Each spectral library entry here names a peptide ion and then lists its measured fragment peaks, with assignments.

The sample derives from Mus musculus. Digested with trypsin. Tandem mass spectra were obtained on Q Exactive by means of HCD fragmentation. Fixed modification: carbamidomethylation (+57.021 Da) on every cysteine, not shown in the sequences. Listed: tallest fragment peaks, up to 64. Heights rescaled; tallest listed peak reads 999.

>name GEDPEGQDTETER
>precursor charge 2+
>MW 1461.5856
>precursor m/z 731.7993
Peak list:
• 102.055 → 130 "immonium E"
• 128.083 → 96
• 129.103 → 219
• 130.087 → 154
• 136.076 → 185
• 141.066 → 143
• 147.113 → 257
• 159.076 → 197 "a2"
• 161.787 → 80
• 169.098 → 93
• 175.119 → 422 "y1"
• 185.093 → 96
• 187.072 → 316 "b2"
• 199.108 → 221 "internal-PE-CO"
• 201.251 → 93
• 205.417 → 97
• 227.103 → 273 "internal-PE"
• 284.087 → 86 "b3-H2O"
• 292.266 → 89
• 302.099 → 239 "b3"
• 342.131 → 118 "internal-EDP"
• 405.209 → 142 "y3"
• 473.554 → 104
• 508.847 → 97
• 581.256 → 999 "y10++"
• 635.303 → 164 "y5"
• 638.762 → 237 "y11++"
• 639.274 → 111
• 696.355 → 128
• 698.347 → 149
• 713.366 → 168
• 714.351 → 264
• 750.322 → 316 "y6"
• 878.387 → 128 "y7"
• 935.410 → 596 "y8"
• 1064.438 → 178 "y9"
• 1161.490 → 339 "y10"
• 1207.728 → 125
Assignment confidence: 99%

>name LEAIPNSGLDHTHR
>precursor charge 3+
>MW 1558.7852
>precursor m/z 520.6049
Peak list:
• 110.072 → 165 "immonium H"
• 115.050 → 52
• 120.081 → 118
• 129.103 → 134
• 131.082 → 50
• 136.076 → 112
• 147.113 → 100
• 157.061 → 267
• 157.134 → 224 "internal-AI-CO"
• 159.113 → 68
• 167.056 → 45
• 175.072 → 205
• 175.119 → 175 "y1"
• 185.129 → 52 "internal-AI"
• 187.108 → 46
• 200.140 → 135
• 201.087 → 91 "internal-EA"
• 201.124 → 57
• 203.067 → 175
• 203.121 → 75
• 212.103 → 164 "internal-PN"
• 215.139 → 461 "a2"
• 228.135 → 152
• 233.128 → 45
• 237.135 → 87
• 243.134 → 617 "b2"
• 299.062 → 166
• 301.060 → 58
• 312.179 → 54 "y2"
• 314.172 → 406 "b3"
• 314.688 → 79
• 331.198 → 156
• 398.184 → 61
• 399.260 → 48
• 413.226 → 54 "y3"
• 416.038 → 56
• 418.231 → 94
• 461.728 → 64 "y8++"
• 518.751 → 91 "y9++"
• 548.296 → 100
• 549.767 → 48
• 550.286 → 175 "y4"
• 558.271 → 163 "y10-H2O++"
• 558.769 → 164 "y10-NH3++"
• 567.277 → 999 "y10++"
• 623.819 → 51 "y11++"
• 624.320 → 53 "y11++ 13C"
• 628.377 → 71
• 665.313 → 87 "y5"
• 678.352 → 135
• 678.851 → 137
• 685.385 → 50
• 688.367 → 47
• 702.379 → 197
• 805.452 → 90
• 811.404 → 49
• 815.460 → 108
• 835.415 → 73 "y7"
• 887.489 → 56
• 922.449 → 166 "y8"
• 958.526 → 64
• 1036.503 → 77 "y9"
• 1038.550 → 50
• 1133.550 → 144 "y10"
Assignment confidence: 99%

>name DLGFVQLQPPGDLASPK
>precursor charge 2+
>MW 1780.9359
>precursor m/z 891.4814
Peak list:
• 123.903 → 27
• 129.102 → 58 "y1-H2O"
• 136.076 → 87
• 147.114 → 33 "y1"
• 148.851 → 22
• 163.988 → 30
• 169.098 → 33
• 175.119 → 35
• 185.093 → 26 "internal-SP"
• 197.129 → 34
• 199.180 → 30
• 201.124 → 79 "a2"
• 205.096 → 30 "internal-GF"
• 205.765 → 25
• 206.963 → 26
• 219.151 → 41
• 226.119 → 33 "internal-QP"
• 228.134 → 92 "internal-VQ"
• 229.119 → 109 "b2"
• 242.150 → 77 "internal-QL"
• 244.093 → 39
• 244.165 → 56 "y2"
• 286.141 → 174 "b3"
• 304.167 → 38 "internal-GFV"
• 318.180 → 52 "internal-LGF"
• 331.199 → 47 "y3"
• 353.183 → 39
• 367.164 → 43 "internal-PPGD"
• 405.218 → 73
• 433.208 → 182 "b4"
• 441.234 → 39 "y9++"
• 504.282 → 54 "a5"
• 532.277 → 108 "b5"
• 638.321 → 68
• 641.072 → 73
• 660.333 → 85 "b6"
• 675.362 → 42 "y13++"
• 773.422 → 106 "b7"
• 784.420 → 72 "y8"
• 863.452 → 60 "y9-H2O"
• 881.474 → 999 "y9"
• 901.474 → 76 "b8"
• 992.506 → 132 "y10-NH3"
• 1122.610 → 84 "y11"
• 1123.624 → 117
• 1250.678 → 91 "y12"
• 1251.657 → 73
• 1308.601 → 53
• 1494.801 → 53
• 1823.935 → 47
Assignment confidence: 99%

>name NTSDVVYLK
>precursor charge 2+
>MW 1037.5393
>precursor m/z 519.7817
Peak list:
• 72.081 → 274 "immonium V"
• 74.061 → 121 "immonium T"
• 84.045 → 158
• 84.081 → 213 "immonium K-NH3"
• 86.097 → 999 "immonium L/I"
• 87.056 → 197 "a1"
• 88.040 → 144 "immonium D"
• 91.058 → 56
• 92.165 → 73
• 101.071 → 142
• 102.055 → 57
• 104.053 → 92
• 110.072 → 117
• 120.081 → 100
• 129.066 → 70
• 129.103 → 254 "y1-H2O"
• 130.086 → 116 "y1-NH3"
• 131.118 → 48
• 133.043 → 49
• 136.076 → 239 "immonium Y"
• 143.082 → 144
• 147.113 → 282 "y1"
• 149.045 → 58
• 157.134 → 165
• 159.092 → 63
• 167.056 → 186
• 171.077 → 178
• 173.093 → 33
• 173.129 → 51
• 175.120 → 157
• 185.129 → 83
• 188.103 → 222 "a2"
• 197.128 → 42
• 199.071 → 61 "b2-NH3"
• 200.140 → 110
• 201.124 → 52
• 216.098 → 211 "b2"
• 228.135 → 43
• 239.096 → 44
• 242.150 → 43
• 249.162 → 38
• 260.197 → 106 "y2"
• 281.052 → 39
• 299.062 → 472
• 300.062 → 93
• 344.978 → 88
• 359.031 → 45
• 399.212 → 64
• 401.208 → 36
• 415.039 → 83
• 423.262 → 100 "y3"
• 488.263 → 57
• 498.280 → 46
• 522.330 → 79 "y4"
• 581.311 → 38
• 645.313 → 51
• 647.320 → 42
• 663.870 → 35
• 736.426 → 107 "y6"
• 795.420 → 36
• 796.420 → 50
• 801.403 → 57
• 823.461 → 145 "y7"
• 934.483 → 49
Assignment confidence: 99%

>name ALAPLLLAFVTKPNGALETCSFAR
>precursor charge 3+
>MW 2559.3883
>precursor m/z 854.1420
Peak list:
• 183.149 → 347
• 185.129 → 607 "b2"
• 186.125 → 245
• 200.140 → 137
• 201.124 → 90
• 211.145 → 581
• 227.175 → 95
• 228.135 → 138
• 230.150 → 293
• 256.167 → 91 "b3"
• 282.182 → 150 "internal-LAP"
• 284.194 → 90
• 324.228 → 649 "internal-PLL"
• 332.201 → 126
• 342.178 → 265
• 342.218 → 89
• 357.180 → 100
• 395.264 → 194 "internal-LAPL"
• 409.318 → 121
• 437.309 → 112
• 466.302 → 123 "b5"
• 480.350 → 126
• 489.246 → 256
• 508.351 → 262 "internal-PLLLA"
• 551.392 → 133 "a6"
• 579.387 → 244 "b6"
• 615.716 → 114
• 661.817 → 188 "y12++"
• 688.426 → 166
• 725.856 → 259 "y13++"
• 741.335 → 143 "y6"
• 754.359 → 124
• 769.091 → 129
• 769.410 → 277
• 776.879 → 112
• 825.915 → 172 "y15++"
• 826.420 → 281 "y15++ 13C"
• 849.198 → 141
• 849.441 → 120
• 899.450 → 444 "y16++"
• 899.948 → 566 "y16++ 13C"
• 926.466 → 161 "y17-NH3++"
• 934.964 → 456 "y17++"
• 935.470 → 850 "y17++ 13C"
• 962.522 → 174
• 991.513 → 499 "y18++"
• 1048.066 → 223 "y19++"
• 1048.554 → 542
• 1071.835 → 150
• 1104.607 → 123 "y20++"
• 1105.104 → 239 "y20++ 13C"
• 1109.574 → 121
• 1120.624 → 348
• 1153.125 → 157 "y21++"
• 1153.621 → 661
• 1189.131 → 122
• 1219.697 → 298
• 1255.403 → 114
• 1322.625 → 999 "y12"
• 1366.755 → 176
• 1451.703 → 193
• 1494.806 → 170
• 1536.758 → 175
• 1551.771 → 193 "y14"
Assignment confidence: 99%